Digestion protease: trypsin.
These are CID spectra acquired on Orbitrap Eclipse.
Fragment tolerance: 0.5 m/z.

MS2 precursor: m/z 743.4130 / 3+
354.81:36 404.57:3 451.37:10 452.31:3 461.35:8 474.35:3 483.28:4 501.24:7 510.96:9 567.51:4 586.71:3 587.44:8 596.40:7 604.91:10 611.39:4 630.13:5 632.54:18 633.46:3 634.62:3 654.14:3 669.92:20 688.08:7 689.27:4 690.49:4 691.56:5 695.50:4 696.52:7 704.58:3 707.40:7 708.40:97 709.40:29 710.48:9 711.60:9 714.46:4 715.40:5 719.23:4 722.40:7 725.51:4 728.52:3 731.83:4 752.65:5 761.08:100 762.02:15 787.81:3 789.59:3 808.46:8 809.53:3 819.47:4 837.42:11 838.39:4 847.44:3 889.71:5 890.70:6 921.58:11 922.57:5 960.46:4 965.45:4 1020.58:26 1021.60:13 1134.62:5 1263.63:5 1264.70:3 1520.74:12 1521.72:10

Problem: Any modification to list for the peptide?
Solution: Yes, record a TMTpro tag on the N-terminus, carbamidomethylation on C12 and a TMTpro tag on K13.

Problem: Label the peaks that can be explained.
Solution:
451.37  y1
611.39  y2
708.40  y3
354.81  y3++
837.42  y4
965.45  y5
483.28  y5++
604.91  y7++
695.50  b3
808.46  b4
921.58  b5
461.35  b5++
1020.58  b6
510.96  b6++
1134.62  b7
1263.63  b8
632.54  b8++
696.52  b9++
1520.74  b10
761.08  b10++
819.47  y4-H2O
452.31  y1 M+1
709.40  y3 M+1
838.39  y4 M+1
922.57  b5 M+1
1021.60  b6 M+1
1264.70  b8 M+1
1521.72  b10 M+1

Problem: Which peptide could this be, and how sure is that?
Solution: [+304.2071]-VYQLLVNEQEPC[+57.0215]K[+304.2071]
Match probability: 99%

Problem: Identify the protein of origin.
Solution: Ubiquitin carboxyl-terminal hydrolase 47 (USP47, Q96K76), residues 1127 to 1139.

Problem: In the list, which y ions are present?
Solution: y1, y2, y3, y4, y5 and y7.

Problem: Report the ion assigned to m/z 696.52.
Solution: m/z 696.52: b9++, the first 9 residues (VYQLLVNEQ), charge 2+.